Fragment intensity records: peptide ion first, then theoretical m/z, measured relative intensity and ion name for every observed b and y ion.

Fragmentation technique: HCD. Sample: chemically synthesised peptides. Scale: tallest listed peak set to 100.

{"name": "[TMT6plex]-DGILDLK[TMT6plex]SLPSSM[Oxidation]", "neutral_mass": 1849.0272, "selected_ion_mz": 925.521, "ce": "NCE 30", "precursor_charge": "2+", "peaks": [[166.053,2,"y1"],[253.085,6,"y2"],[340.117,3,"y3"],[345.197,29,"b1"],[402.219,7,"b2"],[437.170,45,"y4"],[515.303,19,"b3"],[550.254,4,"y5"],[607.381,16,"b7++"],[628.387,11,"b4"],[650.897,24,"b8++"],[707.440,100,"b9++"],[743.414,48,"b5"],[755.966,5,"b10++"],[799.482,17,"b11++"],[842.998,14,"b12++"],[856.498,6,"b6"],[994.544,4,"y7"],[1107.628,10,"y8"],[1213.756,5,"b7"],[1222.655,3,"y9"],[1300.788,5,"b8"],[1335.739,3,"y10"],[1413.872,15,"b9"]]}

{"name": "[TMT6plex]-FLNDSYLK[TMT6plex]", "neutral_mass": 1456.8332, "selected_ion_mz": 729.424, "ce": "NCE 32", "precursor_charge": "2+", "peaks": [[376.276,63,"y1"],[377.239,68,"b1"],[489.360,26,"y2"],[490.323,33,"b2"],[604.366,17,"b3"],[652.423,14,"y3"],[719.393,100,"b4"],[739.455,90,"y4"],[806.425,13,"b5"],[854.482,14,"y5"],[968.525,24,"y6"],[969.488,21,"b6"],[1081.609,27,"y7"],[1082.572,21,"b7"]]}

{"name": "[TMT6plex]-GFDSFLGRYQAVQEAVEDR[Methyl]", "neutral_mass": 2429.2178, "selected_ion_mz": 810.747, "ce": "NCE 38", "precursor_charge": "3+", "peaks": [[189.135,100,"y1"],[287.192,8,"b1"],[304.162,52,"y2"],[433.204,5,"y3"],[434.260,5,"b2"],[532.273,4,"y4"],[549.287,46,"b3"],[555.301,10,"b8++"],[603.310,17,"y5"],[636.319,10,"b4"],[636.832,2,"b9++"],[700.862,6,"b10++"],[732.352,8,"y6"],[736.380,10,"b11++"],[739.373,2,"y12++"],[767.884,2,"y13++"],[783.387,20,"b5"],[785.914,10,"b12++"],[824.426,2,"y14++"],[849.944,7,"b13++"],[860.411,11,"y7"],[896.472,9,"b6"],[897.960,1,"y15++"],[914.465,11,"b14++"],[941.476,16,"y16++"],[949.984,9,"b15++"],[953.493,4,"b7"],[959.479,8,"y8"],[999.518,9,"b16++"],[1030.516,9,"y9"],[1064.039,3,"b17++"],[1072.524,1,"y18++"],[1121.552,5,"b18++"],[1158.575,3,"y10"],[1321.638,6,"y11"]]}